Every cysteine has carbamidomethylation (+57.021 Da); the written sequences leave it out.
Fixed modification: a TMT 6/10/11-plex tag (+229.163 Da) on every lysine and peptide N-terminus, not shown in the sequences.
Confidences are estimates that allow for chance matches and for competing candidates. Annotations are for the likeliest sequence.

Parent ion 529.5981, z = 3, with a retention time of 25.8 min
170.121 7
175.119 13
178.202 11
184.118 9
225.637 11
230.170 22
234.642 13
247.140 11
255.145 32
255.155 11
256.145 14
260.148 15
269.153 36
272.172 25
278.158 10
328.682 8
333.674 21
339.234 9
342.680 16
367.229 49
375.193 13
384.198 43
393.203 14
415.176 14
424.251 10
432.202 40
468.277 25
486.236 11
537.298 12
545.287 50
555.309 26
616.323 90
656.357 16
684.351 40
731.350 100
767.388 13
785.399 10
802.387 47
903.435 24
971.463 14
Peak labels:
175.119 → y(1) +R
272.172 → y(2) +P
432.202 → y(3) +C
545.287 → y(4) +L
616.323 → y(5) +A
731.350 → y(6) +D
802.387 → y(7) +A
903.435 → y(8) +T
367.229 → b(1) +H
184.118 → b(1)++
468.277 → b(2) +T
234.642 → b(2)++
555.309 → b(3) +S
278.158 → b(3)++
684.351 → b(4) +E
342.680 → b(4)++
785.399 → b(5) +T
393.203 → b(5)++
971.463 → b(7) +AD
486.236 → b(7)++
255.145 → y(2)-NH3
415.176 → y(3)-NH3
225.637 → b(2)-H2O++
537.298 → b(3)-H2O
269.153 → b(3)-H2O++
333.674 → b(4)-H2O++
767.388 → b(5)-H2O
384.198 → b(5)-H2O++
339.234 → a(1)
656.357 → a(4)
230.170 → intact tag
Likeliest peptide: HTSETADALCPR (prob. 0.99)
Elemental formula: C62[13C]4H108N19[15N]O23S | Theoretical neutral mass: 1585.7721 Da | Organism: Mus musculus

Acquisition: This sample is of Mus musculus origin. Proteolysis: trypsin. Mass spectrometer Orbitrap Fusion Lumos, fragmentation HCD.